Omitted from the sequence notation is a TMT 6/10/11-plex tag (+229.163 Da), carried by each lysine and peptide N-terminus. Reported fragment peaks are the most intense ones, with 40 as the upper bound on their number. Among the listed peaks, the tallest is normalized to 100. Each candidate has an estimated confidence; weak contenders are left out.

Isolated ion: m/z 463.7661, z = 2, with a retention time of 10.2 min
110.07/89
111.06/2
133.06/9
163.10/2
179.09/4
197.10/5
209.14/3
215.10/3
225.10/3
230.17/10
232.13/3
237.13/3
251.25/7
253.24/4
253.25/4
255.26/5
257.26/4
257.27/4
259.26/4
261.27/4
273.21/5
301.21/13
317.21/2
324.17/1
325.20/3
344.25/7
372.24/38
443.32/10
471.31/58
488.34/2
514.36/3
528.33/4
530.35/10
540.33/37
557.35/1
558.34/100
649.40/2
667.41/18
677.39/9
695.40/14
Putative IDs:
#1 AAVSHVN	high
Modifications: only the fixed ones; Theoretical neutral mass: 925.5184 Da; Precursor mass error: -0.8 ppm; Intensity explained: 88%; Bonds covered: 6 of 6; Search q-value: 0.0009; Observed mass: 925.518 Da; Termini: one end was not made by the enzyme; Residues the ladder does not order: none
Peak annotations: y1 at 133.06, y2 at 232.13, b1 at 301.21, b2 at 372.24, b3 at 471.31, b4 at 558.34, b5 at 695.40, y2-NH3 at 215.10, b4-H2O at 540.33, b5-H2O at 677.39, a1 at 273.21, a2 at 344.25, a3 at 443.32, a4 at 530.35, a5 at 667.41, SH-CO internal at 197.10, HV-CO internal at 209.14, SH internal at 225.10, HV internal at 237.13, VSH internal at 324.17, imm H at 110.07, intact tag at 230.17

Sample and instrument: The sample was obtained from Lathyrus oleraceus subsp. oleraceus. The digestion used trypsin. What were the spectra measured on? Q Exactive.